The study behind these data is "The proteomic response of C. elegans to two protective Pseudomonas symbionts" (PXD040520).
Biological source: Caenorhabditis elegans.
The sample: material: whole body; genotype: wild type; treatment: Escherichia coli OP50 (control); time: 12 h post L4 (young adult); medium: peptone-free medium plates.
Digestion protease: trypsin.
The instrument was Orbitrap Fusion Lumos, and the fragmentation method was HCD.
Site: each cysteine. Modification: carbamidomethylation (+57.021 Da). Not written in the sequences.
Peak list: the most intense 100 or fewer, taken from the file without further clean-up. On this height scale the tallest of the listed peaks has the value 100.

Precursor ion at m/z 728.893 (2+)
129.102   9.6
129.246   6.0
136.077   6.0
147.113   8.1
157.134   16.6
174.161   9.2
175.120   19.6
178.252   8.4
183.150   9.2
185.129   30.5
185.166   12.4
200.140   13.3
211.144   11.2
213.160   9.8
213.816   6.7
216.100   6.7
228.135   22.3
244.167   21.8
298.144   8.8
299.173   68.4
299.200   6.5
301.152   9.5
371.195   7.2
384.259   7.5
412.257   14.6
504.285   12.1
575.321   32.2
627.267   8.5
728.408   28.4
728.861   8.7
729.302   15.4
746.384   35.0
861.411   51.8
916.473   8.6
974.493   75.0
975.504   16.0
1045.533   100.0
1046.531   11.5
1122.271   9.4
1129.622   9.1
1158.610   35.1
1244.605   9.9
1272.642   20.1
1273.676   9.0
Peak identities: y9 (1045.533), y8 (974.493), b3 (299.173), y7 (861.411), y10 (1158.610), y6 (746.384), b2 (185.129), int LN (228.135), y1 (175.120), a2 (157.134), y8 isotope (975.504), b4 (412.257), int LN-CO (200.140), y4 (504.285), y9 isotope (1046.531)
Proposed peptides:
#1 ALNLALDNQLTDR, confident
Mods: none; Formula: C61H105N19O22; Matched intensity: 62%; From protein: EGF-like domain-containing protein (kola-2, Q21850); Residues: 1098-1110; Precursor neutral mass: 1455.771 Da; Residues whose order the peaks leave open: A1-L2, N8-Q9, L10-D12